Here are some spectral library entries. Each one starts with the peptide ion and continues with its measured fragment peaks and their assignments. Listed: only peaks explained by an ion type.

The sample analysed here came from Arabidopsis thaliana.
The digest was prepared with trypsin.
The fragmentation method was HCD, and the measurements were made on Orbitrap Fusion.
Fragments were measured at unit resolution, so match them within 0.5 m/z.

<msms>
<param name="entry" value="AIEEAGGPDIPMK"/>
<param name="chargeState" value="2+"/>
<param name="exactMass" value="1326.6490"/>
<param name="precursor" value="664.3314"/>
<moz>278.19 314.16 357.21 375.15 376.16 443.14 486.24 488.37 489.51 514.22 571.26 603.25 655.36 700.37 701.36 757.42 758.42 814.45 885.50 886.59 996.45 1014.47 1015.52 1143.55 1144.52</moz>
<i>20 13 6 100 19 11 6 17 4 4 4 4 29 17 8 20 9 55 35 16 7 20 16 22 13</i>
<label>"y2" "b3" "y3-H2O" "y3" "y3 iso1" "b4" "a5" "y4" "y4 iso1" "b5" "b6" "y5" "prec-H2O²⁺" "y6" "y6 iso1" "y7" "y7 iso1" "y8" "y9" "y9 iso1" "y10-H2O" "y10" "y10 iso1" "y11" "y11 iso1"</label>
</msms>
Confidence: secure, 99%

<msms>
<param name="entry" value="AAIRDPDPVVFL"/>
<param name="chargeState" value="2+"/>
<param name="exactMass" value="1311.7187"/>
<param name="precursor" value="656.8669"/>
<moz>279.15 412.20 418.95 468.41 510.22 517.86 527.31 528.28 721.34 739.40 740.35 768.43 836.45 837.45 907.52 935.53 936.70 1034.58 1035.70 1181.57</moz>
<i>77 6 56 29 3 9 10 4 6 100 36 3 17 9 20 94 43 86 59 3</i>
<label>"y2" "b4" "b8²⁺" "b9²⁺" "b5-NH3" "b10²⁺" "b5" "b5 iso1" "b7-H2O" "b7" "b7 iso1" "y7-H2O" "b8" "b8 iso1" "a9" "b9" "b9 iso1" "b10" "b10 iso1" "b11"</label>
</msms>
Confidence: secure, 99%

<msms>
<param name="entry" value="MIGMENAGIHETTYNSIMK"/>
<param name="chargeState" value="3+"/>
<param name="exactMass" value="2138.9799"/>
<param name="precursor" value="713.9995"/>
<moz>217.10 245.24 278.23 302.27 733.02 790.06 875.52 919.97 940.42 948.71 957.54 958.72 1005.40 1086.54 1087.54 1223.61 1224.48</moz>
<i>100 15 12 9 3 18 2 11 12 48 9 4 10 6 3 18 9</i>
<label>"a2 or b4²⁺" "b2" "y2" "b3" "y13²⁺" "y14²⁺" "b16²⁺" "y16²⁺" "y8-NH3" "y17²⁺" "y8" "y8 iso1" "y18²⁺" "y9" "y9 iso1" "y10" "y10 iso1"</label>
</msms>
Confidence: secure, 99%

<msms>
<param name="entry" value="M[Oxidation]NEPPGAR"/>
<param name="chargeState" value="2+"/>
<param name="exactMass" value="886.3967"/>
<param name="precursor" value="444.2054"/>
<moz>244.11 245.07 249.14 262.08 303.12 374.19 375.09 391.20 392.14 400.33 401.21 479.25 480.31 497.29 498.32 608.28 626.33 627.34 722.36 723.32 724.26 740.34</moz>
<i>4 9 14 20 5 6 1 13 3 30 8 5 8 100 38 5 9 3 2 3 2 8</i>
<label>"b2-H2O" "b2-NH3" "y5²⁺" "b2" "y3" "b3-NH3" "b3-NH3 iso1" "b3" "b3 iso1" "y4" "y4 iso1" "y5-H2O" "y5-NH3" "y5" "y5 iso1" "y6-H2O" "y6" "y6 iso1" "y7-H2O" "y7-NH3" "y7-NH3 iso1" "y7"</label>
</msms>
Confidence: secure, 99%

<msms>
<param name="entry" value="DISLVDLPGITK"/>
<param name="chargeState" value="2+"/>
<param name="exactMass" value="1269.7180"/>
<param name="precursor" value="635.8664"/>
<moz>201.09 229.21 231.24 248.14 298.13 316.12 411.23 418.27 497.35 500.36 510.30 515.36 516.36 528.24 628.38 629.52 743.52 744.49 842.52 843.43 955.57 956.66 1023.43 1024.50 1042.69 1043.70</moz>
<i>100 36 11 12 36 25 22 4 6 3 4 58 20 4 28 11 48 19 48 25 14 9 10 4 36 17</i>
<label>"a2" "b2" "y2-NH3" "y2" "b3-H2O" "b3" "b4-H2O" "y4" "y5-H2O" "a5" "b5-H2O" "y5" "y5 iso1" "b5" "y6" "y6 iso1" "y7" "y7 iso1" "y8" "y8 iso1" "y9" "y9 iso1" "b10" "b10 iso1" "y10" "y10 iso1"</label>
</msms>
Confidence: secure, 99%

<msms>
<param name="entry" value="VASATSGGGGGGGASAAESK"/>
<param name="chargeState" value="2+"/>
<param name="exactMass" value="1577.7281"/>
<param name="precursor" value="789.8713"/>
<moz>234.10 240.07 258.13 301.21 311.14 329.21 363.24 434.27 505.34 575.20 592.36 593.21 625.96 663.29 670.41 720.31 777.48 778.35 780.85 834.42 835.47 841.35 888.48 891.46 892.33 916.33 931.50 948.49 949.37 988.51 1005.47 1006.41 1044.49 1062.45 1063.58 1131.51 1149.49 1150.35 1250.57 1251.54 1321.59</moz>
<i>27 23 27 6 21 17 10 24 15 11 29 7 12 10 8 10 18 9 25 18 6 6 6 35 7 9 5 51 23 7 40 25 6 100 46 11 93 40 64 23 8</i>
<label>"y2" "b3-H2O" "b3" "a4" "b4-H2O" "b4" "y3" "y4" "y5" "y15²⁺ or y6-NH3" "y6" "y6 iso1" "y16²⁺" "y7" "b9-H2O" "y8" "y9" "y9 iso1" "prec-H2O²⁺" "y10" "y10 iso1" "b12-H2O" "a13" "y11" "y11 iso1" "b13" "y12-NH3" "y12" "y12 iso1" "y13-NH3" "y13" "y13 iso1" "y14-H2O" "y14" "y14 iso1" "y15-H2O" "y15" "y15 iso1" "y16" "y16 iso1" "y17"</label>
</msms>
Confidence: secure, 99%